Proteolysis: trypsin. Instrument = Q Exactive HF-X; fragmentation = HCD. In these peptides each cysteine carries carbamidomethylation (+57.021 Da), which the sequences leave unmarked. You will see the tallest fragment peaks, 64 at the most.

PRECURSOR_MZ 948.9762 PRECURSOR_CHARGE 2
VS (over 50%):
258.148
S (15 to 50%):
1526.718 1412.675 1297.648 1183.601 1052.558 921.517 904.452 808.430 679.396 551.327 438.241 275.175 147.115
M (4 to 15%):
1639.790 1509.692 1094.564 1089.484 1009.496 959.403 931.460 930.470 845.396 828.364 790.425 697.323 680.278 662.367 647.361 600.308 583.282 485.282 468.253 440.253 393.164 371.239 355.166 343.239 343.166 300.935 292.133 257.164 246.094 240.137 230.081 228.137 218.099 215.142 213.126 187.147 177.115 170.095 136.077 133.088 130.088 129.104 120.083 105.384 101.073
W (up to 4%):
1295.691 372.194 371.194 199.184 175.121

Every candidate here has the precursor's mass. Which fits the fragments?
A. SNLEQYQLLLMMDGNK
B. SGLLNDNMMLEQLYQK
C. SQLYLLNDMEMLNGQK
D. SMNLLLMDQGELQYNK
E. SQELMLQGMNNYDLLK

Choose B, SGLLNDNMMLEQLYQK. Per candidate, the matched b and y ions number 1 for A, 15 for B, 2 for C, 1 for D and 1 for E.

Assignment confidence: almost certain, 99%
Peak annotations: 101.073 is Imm-Q | 129.104 is y1-H2O | 130.088 is y1-NH3 | 136.077 is Imm-Y | 147.115 is y1 | 218.099 is internal NM-CO | 228.137 is internal LN | 230.081 is internal ND | 240.137 is b3-H2O | 246.094 is internal NM | 257.164 is y2-H2O | 258.148 is b3 | 275.175 is y2 | 292.133 is internal YQ | 343.166 is internal LND | 438.241 is y3 | 468.253 is b5-NH3 | 485.282 is b5 | 551.327 is y4 | 583.282 is b6-NH3 | 600.308 is b6 | 697.323 is b7-NH3 | 790.425 is y6-H2O | 808.430 is y6 | 828.364 is b8-NH3 | 845.396 is b8 | 921.517 is y7 | 959.403 is b9-NH3 | 1052.558 is y8 | 1183.601 is y9 | 1297.648 is y10 | 1412.675 is y11 | 1509.692 is y12-NH3 | 1526.718 is y12 | 1639.790 is y13